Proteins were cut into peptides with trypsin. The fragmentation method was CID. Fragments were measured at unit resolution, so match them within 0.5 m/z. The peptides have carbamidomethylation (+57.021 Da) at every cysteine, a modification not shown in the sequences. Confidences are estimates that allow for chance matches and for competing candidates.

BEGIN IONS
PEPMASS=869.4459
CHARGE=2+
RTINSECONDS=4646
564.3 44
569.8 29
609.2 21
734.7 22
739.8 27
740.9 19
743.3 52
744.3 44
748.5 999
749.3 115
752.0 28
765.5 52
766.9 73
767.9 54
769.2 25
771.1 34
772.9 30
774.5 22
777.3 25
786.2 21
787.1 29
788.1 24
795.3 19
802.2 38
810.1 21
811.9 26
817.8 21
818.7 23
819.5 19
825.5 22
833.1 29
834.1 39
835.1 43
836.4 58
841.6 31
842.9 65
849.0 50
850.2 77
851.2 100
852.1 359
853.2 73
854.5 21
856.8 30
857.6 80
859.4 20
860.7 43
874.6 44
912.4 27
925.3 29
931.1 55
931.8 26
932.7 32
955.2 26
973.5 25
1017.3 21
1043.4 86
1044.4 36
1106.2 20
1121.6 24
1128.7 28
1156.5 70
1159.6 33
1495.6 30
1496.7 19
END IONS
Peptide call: EIPGNAIMFGVYEAVK
Probability: 90%
Molecular formula: C80H124N18O23S; Calculated monoisotopic mass: 1736.8807 Da; Mass error: -2.0 ppm; Cleavages seen: 6 of 15; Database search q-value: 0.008; Precursor neutral mass: 1736.877 Da; Residues whose order the peaks leave open: E1-I2, P3-A6, G10-V11, Y12-K16
Interpreted peaks:
y14++: 748.5
y9+: 1043.4
y10+: 1156.5
y7+: 765.5
b6-H2O+: 564.3
y9+ M+1: 1044.4
y14+: 1495.6
y8+: 912.4
b9+: 973.5
y5+: 609.2
y14+ M+1: 1496.7